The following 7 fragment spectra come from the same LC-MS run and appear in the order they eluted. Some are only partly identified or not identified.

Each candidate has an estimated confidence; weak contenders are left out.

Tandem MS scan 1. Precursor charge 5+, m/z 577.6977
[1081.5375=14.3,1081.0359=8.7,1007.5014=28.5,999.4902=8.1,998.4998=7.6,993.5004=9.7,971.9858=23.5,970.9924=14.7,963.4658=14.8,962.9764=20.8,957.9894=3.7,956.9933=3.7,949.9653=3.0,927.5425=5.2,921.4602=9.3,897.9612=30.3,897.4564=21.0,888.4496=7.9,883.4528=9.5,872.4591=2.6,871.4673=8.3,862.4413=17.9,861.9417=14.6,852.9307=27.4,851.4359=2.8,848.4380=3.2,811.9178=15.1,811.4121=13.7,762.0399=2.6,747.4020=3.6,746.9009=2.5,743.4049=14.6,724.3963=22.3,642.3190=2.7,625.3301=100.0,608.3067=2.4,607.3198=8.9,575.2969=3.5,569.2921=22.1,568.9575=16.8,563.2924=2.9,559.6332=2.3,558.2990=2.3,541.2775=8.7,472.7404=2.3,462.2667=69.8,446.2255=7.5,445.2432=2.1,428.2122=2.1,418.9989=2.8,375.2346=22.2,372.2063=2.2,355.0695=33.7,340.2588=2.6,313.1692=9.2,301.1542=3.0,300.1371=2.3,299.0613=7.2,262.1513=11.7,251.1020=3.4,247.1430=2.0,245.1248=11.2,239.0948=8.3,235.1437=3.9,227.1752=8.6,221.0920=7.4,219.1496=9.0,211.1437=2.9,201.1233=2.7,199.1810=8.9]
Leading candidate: GYPLLDHHFT(-h2o)PRPGAAETAFVYSISR (prob. 0.20) or GYPLLD(-h2o)HHFTPRPGAAETAFVYSISR (prob. 0.10) or something unlisted (prob. 0.70)
Peak annotations under the best match:
| m/z | ion |
|---|---|
| 262.15 | y2 |
| 375.23 | y3 |
| 462.27 | y4 |
| 625.33 | y5 |
| 313.17 | y5++ |
| 724.40 | y6 |
| 871.47 | y7 |
| 221.09 | b2 |
| 921.46 | b17++ |
| 971.99 | b18++ |
| 1007.50 | b19++ |
| 1081.04 | b20++ |
| 245.12 | y2-NH3 |
| 445.24 | y4-NH3 |
| 607.32 | y5-H2O |
| 608.31 | y5-NH3 |
| 300.14 | b3-H2O |
| 962.98 | b18-H2O++ |
| 963.47 | b18-NH3++ |
| 998.50 | b19-H2O++ |
| 199.18 | internal-LL-CO |
| 201.12 | internal-SI |
| 211.14 | internal-PL |
| 219.15 | internal-FV-CO |
| 227.18 | internal-LL |
| 247.14 | internal-FV |
| 251.10 | internal-YS |
| 1081.54 | b20++ iso1 |

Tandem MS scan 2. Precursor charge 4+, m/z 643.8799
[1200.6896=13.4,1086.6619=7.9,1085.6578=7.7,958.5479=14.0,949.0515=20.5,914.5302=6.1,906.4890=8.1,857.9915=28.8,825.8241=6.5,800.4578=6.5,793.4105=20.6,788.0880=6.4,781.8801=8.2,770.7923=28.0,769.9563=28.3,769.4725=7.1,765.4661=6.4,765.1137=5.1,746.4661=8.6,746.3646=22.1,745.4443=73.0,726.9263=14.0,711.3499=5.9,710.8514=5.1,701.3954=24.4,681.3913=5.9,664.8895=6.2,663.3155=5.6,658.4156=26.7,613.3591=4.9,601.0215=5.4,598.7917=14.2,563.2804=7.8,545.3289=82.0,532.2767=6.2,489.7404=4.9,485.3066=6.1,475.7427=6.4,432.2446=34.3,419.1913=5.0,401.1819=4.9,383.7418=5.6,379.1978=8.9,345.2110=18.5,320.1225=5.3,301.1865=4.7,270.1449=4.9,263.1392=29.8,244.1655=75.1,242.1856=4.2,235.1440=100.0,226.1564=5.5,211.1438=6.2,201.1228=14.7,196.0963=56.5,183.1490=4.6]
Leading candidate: VYSSIKDLKPIKN(deam)GLGISILSTPK (prob. 0.98)
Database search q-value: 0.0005
Order taken from the database: V1-Y2, S3-D7, P10-I11, G14-G16, P23-K24
Peak annotations:
| m/z | ion |
|---|---|
| 244.17 | y2 |
| 345.21 | y3 |
| 432.24 | y4 |
| 545.33 | y5 |
| 658.42 | y6 |
| 745.44 | y7 |
| 1085.66 | y11 |
| 1200.69 | y12 |
| 664.89 | y13++ |
| 769.96 | y15++ |
| 770.79 | y22+++ |
| 263.14 | b2 |
| 793.41 | b7 |
| 906.49 | b8 |
| 857.99 | b16++ |
| 914.53 | b17++ |
| 226.16 | y2-H2O |
| 419.19 | b4-H2O |
| 532.28 | b5-H2O |
| 949.05 | b18-H2O++ |
| 235.14 | a2 |
| 183.15 | internal-PI-CO |
| 201.12 | internal-SI |
| 211.14 | internal-PI |
| 242.19 | internal-IK |
| 485.31 | internal-KDLK |
| 1086.66 | y11 iso1 |

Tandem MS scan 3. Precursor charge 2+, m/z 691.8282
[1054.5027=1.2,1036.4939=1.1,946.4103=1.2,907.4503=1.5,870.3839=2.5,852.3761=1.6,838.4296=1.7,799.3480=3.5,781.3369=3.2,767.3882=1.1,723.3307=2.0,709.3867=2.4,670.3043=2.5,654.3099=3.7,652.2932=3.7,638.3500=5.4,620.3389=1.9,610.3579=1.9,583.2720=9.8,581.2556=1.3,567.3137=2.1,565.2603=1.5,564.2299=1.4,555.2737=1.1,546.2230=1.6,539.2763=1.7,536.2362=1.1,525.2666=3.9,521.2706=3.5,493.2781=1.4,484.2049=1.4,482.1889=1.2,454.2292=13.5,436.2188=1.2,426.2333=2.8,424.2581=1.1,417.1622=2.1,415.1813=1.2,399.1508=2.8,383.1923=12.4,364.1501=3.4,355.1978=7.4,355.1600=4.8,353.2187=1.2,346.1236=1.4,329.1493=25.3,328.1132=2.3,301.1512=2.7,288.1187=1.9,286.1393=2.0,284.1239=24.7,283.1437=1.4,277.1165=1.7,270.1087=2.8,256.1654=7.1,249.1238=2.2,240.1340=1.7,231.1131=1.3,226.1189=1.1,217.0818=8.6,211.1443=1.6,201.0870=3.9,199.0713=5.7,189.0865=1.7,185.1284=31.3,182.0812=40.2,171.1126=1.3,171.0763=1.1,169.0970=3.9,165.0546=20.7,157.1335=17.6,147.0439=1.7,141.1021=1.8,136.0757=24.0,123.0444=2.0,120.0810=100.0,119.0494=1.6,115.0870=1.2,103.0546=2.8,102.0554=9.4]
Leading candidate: ALAPADVAESEFY (prob. 0.99)
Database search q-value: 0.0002
Order taken from the database: A1-L2, S10-E11
Peak annotations:
| m/z | ion |
|---|---|
| 182.08 | y1 |
| 329.15 | y2 |
| 185.13 | b2 |
| 256.17 | b3 |
| 353.22 | b4 |
| 424.26 | b5 |
| 539.28 | b6 |
| 638.35 | b7 |
| 709.39 | b8 |
| 838.43 | b9 |
| 1054.50 | b11 |
| 521.27 | b6-H2O |
| 620.34 | b7-H2O |
| 907.45 | b10-H2O |
| 1036.49 | b11-H2O |
| 157.13 | a2 |
| 610.36 | a7 |
| 141.10 | internal-AP-CO |
| 169.10 | internal-AP |
| 171.11 | internal-VA |
| 189.09 | internal-ES-CO |
| 199.07 | internal-ES-H2O |
| 201.09 | internal-AE |
| 217.08 | internal-ES |
| 240.13 | internal-APA |
| 249.12 | internal-EF-CO |
| 270.11 | internal-AES-H2O |
| 277.12 | internal-EF |
| 284.12 | internal-PAD |
| 286.14 | internal-ADV |
| 288.12 | internal-AES |
| 328.11 | internal-ESE-H2O |
| 346.12 | internal-ESE |
| 355.16 | internal-APAD |
| 364.15 | internal-SEF |
| 383.19 | internal-PADV |
| 415.18 | internal-DVAE |
| 417.16 | internal-AESE |
| 454.23 | internal-PADVA |
| 583.27 | internal-PADVAE |
| 102.06 | imm(E) |
| 120.08 | imm(F) |
| 136.08 | imm(Y) |

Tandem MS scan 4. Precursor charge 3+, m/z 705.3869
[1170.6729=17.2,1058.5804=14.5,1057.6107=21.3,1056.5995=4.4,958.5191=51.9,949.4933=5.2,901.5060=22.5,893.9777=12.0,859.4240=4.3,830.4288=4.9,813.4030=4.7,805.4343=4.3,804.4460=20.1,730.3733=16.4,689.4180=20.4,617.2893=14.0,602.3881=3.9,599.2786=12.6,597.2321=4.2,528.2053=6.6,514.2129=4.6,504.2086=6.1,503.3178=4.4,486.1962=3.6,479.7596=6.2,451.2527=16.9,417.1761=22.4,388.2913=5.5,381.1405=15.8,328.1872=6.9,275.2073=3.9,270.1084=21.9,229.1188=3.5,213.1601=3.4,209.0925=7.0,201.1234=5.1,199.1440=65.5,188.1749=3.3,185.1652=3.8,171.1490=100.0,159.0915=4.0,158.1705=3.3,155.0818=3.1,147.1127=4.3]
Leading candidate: VVEPGDFSILVGPN(deam)SVDLKK (prob. 0.99)
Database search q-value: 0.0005
Order taken from the database: P4-I9, L10-V11
Peak annotations:
| m/z | ion |
|---|---|
| 147.11 | y1 |
| 275.21 | y2 |
| 388.29 | y3 |
| 503.32 | y4 |
| 602.39 | y5 |
| 689.42 | y6 |
| 804.45 | y7 |
| 901.51 | y8 |
| 451.25 | y8++ |
| 958.52 | y9 |
| 479.76 | y9++ |
| 1170.67 | y11 |
| 893.98 | y17++ |
| 199.14 | b2 |
| 328.19 | b3 |
| 949.49 | y18-H2O++ |
| 171.15 | a2 |
| 155.08 | internal-PG |
| 185.17 | internal-LV-CO |
| 201.12 | internal-SI |
| 213.16 | internal-LV |
| 229.12 | internal-VE |
| 270.11 | internal-PGD |
| 417.18 | internal-PGDF |
| 504.21 | internal-PGDFS |
| 514.21 | internal-PN(deam)SVD |
| 617.29 | internal-PGDFSI |

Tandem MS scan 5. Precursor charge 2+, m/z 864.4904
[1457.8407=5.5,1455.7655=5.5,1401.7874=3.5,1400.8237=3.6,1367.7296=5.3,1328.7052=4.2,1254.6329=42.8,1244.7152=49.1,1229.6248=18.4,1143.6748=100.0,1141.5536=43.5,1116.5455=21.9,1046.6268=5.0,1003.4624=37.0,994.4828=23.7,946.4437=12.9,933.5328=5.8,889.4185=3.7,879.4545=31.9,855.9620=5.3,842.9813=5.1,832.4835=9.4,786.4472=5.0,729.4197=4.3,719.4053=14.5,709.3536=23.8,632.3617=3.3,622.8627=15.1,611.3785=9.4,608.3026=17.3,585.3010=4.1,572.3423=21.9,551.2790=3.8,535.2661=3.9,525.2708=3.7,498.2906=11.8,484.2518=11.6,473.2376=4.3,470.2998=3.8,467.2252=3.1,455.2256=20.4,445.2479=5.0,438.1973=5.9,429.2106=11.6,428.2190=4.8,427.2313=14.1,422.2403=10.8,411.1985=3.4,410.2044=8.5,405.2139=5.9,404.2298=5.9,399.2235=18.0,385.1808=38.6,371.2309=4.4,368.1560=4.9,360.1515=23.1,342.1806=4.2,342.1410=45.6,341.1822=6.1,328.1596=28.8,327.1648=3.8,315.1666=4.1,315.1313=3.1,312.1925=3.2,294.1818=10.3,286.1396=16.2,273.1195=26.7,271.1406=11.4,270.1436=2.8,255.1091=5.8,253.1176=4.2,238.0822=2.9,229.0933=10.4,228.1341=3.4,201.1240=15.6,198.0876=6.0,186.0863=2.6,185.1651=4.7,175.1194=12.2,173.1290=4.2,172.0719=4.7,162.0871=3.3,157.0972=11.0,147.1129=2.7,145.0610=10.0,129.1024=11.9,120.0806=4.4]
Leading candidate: (carb)-LNGGVTPLTLSSELKR (prob. 0.90)
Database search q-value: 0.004
Order taken from the database: S12-K15
Peak annotations:
| m/z | ion |
|---|---|
| 175.12 | y1 |
| 632.36 | y5 |
| 719.41 | y6 |
| 832.48 | y7 |
| 933.53 | y8 |
| 1046.63 | y9 |
| 1143.67 | y10 |
| 572.34 | y10++ |
| 1244.72 | y11 |
| 622.86 | y11++ |
| 1400.82 | y13 |
| 1457.84 | y14 |
| 729.42 | y14++ |
| 786.45 | y15++ |
| 157.10 | b1 |
| 271.14 | b2 |
| 328.16 | b3 |
| 385.18 | b4 |
| 484.25 | b5 |
| 585.30 | b6 |
| 368.16 | b4-NH3 |
| 467.23 | b5-NH3 |
| 879.45 | b9-NH3 |
| 129.10 | a1 |
| 855.96 | prec-NH3++ |
| 229.09 | internal-NGG |
| 294.18 | internal-TPL-H2O |
| 312.19 | internal-TPL |
| 315.17 | internal-GGVT |
| 371.23 | internal-ELK |

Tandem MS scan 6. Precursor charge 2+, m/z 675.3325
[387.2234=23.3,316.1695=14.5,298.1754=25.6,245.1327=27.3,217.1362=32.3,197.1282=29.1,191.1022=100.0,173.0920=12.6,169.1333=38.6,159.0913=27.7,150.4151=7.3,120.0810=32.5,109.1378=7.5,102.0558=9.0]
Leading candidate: MIAWFGGAEPVTA (prob. 0.85) or something unlisted (prob. 0.15)
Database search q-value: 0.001
Order taken from the database: M1-I2, W4-E9, P10-V11, T12-A13
Peak annotations:
| m/z | ion |
|---|---|
| 191.10 | y2 |
| 387.22 | y4 |
| 245.13 | b2 |
| 316.17 | b3 |
| 173.09 | y2-H2O |
| 217.14 | a2 |
| 169.13 | internal-PV-CO |
| 197.13 | internal-PV |
| 298.18 | internal-PVT |
| 102.06 | imm(E) |
| 120.08 | imm(F) |
| 159.09 | imm(W) |

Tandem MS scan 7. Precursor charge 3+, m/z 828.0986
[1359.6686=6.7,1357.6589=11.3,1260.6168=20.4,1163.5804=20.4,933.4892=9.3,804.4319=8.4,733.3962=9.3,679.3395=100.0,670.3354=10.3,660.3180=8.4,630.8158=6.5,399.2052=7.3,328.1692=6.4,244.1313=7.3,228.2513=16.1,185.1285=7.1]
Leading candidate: LALPMVANFPAPPTEEASTAIWR (prob. 0.90)
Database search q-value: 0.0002
Order taken from the database: L1-A2, L3-A11, T14-E15, S18-R23
Peak annotations:
| m/z | ion |
|---|---|
| 733.40 | y6 |
| 804.43 | y7 |
| 933.49 | y8 |
| 1163.58 | y10 |
| 1260.62 | y11 |
| 630.82 | y11++ |
| 1357.66 | y12 |
| 679.34 | y12++ |
| 185.13 | b2 |
| 670.34 | y12-H2O++ |
| 328.17 | internal-PMV |
| 399.21 | internal-PMVA |
| 660.32 | internal-PMVANF |

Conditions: This one is from Caulobacter vibrioides. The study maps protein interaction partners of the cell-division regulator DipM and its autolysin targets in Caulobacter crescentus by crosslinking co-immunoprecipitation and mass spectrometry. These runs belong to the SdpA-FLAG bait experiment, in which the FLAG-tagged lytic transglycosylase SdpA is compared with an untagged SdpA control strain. The sample: strain: NA1000 derivative; material: cells; extract: anti-FLAG co-immunoprecipitation after formaldehyde crosslinking. The digesting enzyme was trypsin. For these measurements the instrument was Q Exactive Plus and fragmentation was done by HCD.